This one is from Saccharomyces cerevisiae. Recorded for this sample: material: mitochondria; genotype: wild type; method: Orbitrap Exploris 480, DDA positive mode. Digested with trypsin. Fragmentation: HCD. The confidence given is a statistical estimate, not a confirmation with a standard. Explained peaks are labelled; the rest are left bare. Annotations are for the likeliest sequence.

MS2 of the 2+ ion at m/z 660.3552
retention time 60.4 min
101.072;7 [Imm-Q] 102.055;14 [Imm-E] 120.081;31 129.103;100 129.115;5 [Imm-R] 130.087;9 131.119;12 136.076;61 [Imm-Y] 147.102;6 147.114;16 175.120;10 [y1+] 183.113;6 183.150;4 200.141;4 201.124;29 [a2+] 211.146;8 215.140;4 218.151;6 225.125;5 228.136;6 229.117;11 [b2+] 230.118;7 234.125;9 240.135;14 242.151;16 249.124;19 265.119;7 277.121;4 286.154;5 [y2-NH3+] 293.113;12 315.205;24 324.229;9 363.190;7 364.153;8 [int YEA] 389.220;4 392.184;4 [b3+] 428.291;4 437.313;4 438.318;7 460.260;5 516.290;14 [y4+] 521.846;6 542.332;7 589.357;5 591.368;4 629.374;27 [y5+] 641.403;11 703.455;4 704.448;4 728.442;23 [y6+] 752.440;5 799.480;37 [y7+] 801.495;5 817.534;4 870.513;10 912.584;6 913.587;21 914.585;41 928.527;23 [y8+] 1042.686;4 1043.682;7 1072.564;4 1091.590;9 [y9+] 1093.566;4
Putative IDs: {"DLYEAVLNVQR": 0.99}
Monoisotopic mass: 1318.6881 Da
Precursor error: +5.9 ppm
Intensity explained: 36%
Cleavages seen: 7 of 10
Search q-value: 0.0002
Neutral mass: 1318.696 Da